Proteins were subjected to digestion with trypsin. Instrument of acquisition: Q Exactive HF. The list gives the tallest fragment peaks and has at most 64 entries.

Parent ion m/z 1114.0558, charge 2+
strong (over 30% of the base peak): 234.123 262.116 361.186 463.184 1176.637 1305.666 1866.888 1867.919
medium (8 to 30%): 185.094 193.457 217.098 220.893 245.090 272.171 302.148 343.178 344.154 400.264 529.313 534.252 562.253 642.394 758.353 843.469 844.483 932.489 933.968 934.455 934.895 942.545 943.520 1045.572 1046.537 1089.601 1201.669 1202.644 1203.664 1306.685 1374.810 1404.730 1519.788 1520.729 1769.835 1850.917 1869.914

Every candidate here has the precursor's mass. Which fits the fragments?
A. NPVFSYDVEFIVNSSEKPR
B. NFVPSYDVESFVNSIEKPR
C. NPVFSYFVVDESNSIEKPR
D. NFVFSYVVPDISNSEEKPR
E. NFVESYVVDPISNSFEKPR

B (NFVPSYDVESFVNSIEKPR). Ion types: b and y; matched: 7 for A, 15 for B, 6 for C, 8 for D and 7 for E.

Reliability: 99%
Ion assignments:
234.123	a2
245.090	b2-NH3
262.116	b2
272.171	y2
343.178	b3-H2O
361.186	b3
400.264	y3
463.184	int. PSYD
529.313	y4
562.253	int. PSYDV
642.394	y5
843.469	y7
933.968	y16 2+
942.545	y8
1089.601	y9
1176.637	y10
1305.666	y11
1404.730	y12
1519.788	y13
1866.888	y16